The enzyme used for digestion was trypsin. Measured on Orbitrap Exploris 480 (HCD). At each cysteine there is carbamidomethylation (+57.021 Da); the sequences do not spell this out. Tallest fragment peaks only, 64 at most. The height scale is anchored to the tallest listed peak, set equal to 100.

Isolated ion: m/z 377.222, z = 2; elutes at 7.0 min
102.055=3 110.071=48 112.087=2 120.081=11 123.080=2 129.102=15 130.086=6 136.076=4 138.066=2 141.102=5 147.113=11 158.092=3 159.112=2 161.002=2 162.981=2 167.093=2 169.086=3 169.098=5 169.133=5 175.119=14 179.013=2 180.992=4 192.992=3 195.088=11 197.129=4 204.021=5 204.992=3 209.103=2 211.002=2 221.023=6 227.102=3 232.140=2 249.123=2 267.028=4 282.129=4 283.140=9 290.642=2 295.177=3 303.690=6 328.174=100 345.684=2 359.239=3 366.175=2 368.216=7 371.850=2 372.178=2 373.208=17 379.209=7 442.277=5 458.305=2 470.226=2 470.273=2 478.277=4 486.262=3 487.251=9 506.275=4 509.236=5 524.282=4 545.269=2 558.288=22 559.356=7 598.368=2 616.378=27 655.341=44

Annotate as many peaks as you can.
175.12 y1 +R
359.24 y3 +LA
458.31 y4 +V
559.36 y5 +T
616.38 y6 +G
195.09 b2 +HG
158.09 y1-17
598.37 y6-18
167.09 a2
368.22 precursor-18(2+)
110.07 imm(H)
112.09 imm(R-17)

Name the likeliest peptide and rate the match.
{"HGTVLAR": "99%"}
Probably mixed in: VPANPEK (2+, m/z 377.71): y1 147.11, b2 197.13, y3 373.21, y4 487.25, y5 558.29, y6 655.34